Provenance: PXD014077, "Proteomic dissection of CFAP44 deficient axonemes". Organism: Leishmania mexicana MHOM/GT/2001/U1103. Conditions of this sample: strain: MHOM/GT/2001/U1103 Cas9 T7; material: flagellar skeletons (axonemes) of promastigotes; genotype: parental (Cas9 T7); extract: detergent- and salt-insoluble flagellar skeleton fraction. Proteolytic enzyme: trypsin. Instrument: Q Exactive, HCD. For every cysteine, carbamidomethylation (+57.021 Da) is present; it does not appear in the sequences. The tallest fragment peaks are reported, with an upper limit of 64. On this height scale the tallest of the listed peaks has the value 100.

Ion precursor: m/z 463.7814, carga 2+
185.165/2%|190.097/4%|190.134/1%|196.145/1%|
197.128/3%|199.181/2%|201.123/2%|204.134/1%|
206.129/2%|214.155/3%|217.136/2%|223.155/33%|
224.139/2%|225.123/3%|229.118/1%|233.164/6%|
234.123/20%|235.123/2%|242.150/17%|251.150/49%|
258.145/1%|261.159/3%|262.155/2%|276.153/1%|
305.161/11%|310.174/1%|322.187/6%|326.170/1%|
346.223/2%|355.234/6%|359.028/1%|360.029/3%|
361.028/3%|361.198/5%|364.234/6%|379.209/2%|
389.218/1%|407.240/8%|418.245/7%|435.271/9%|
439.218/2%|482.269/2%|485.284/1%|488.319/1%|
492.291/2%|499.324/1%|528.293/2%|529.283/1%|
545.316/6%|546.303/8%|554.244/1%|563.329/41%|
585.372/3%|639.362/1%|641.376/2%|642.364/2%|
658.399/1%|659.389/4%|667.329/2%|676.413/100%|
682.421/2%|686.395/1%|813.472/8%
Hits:
* IHLQLFR, probability 0.99
Modified residues: none; Molecular formula: C44H71N13O9; Calculated mass: 925.5498 Da; Error: -1.6 ppm; Share of listed intensity explained: 78%; Cleavages seen: 5 of 6; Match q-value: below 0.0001; From protein: AAA+ ATPase domain-containing protein (LMXM_13_1520, E9APH6); Location: 224-230; Organism: Leishmania mexicana; Neutral mass: 925.548 Da
Fragment ions: y5 = 676.41, b2 = 251.15, y4 = 563.33, a2 = 223.16, internal LQ = 242.15, y2-NH3 = 305.16, y3 = 435.27, y6++ = 407.24, y4-NH3 = 546.30, y6 = 813.47, y3-NH3 = 418.25, b3 = 364.23, y2 = 322.19, y4-H2O = 545.32, internal LQL = 355.23, internal LF-CO = 233.16, y5-NH3 = 659.39, internal LF = 261.16, internal LQ-CO = 214.16, b4 = 492.29, internal HLQ = 379.21, b3-H2O = 346.22, internal QLF = 389.22